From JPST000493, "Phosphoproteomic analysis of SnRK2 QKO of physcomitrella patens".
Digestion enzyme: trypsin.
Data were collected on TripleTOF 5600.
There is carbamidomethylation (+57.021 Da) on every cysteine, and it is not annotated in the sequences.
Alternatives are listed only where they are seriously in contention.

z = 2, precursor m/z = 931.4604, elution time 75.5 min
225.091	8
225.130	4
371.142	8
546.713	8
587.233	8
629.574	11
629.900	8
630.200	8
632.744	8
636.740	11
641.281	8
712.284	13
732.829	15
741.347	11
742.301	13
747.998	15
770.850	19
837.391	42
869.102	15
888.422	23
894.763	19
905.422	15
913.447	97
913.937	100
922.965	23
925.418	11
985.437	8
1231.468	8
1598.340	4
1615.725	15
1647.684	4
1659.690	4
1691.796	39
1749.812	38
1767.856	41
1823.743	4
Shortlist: unidentified
Neutral mass: 1860.906 Da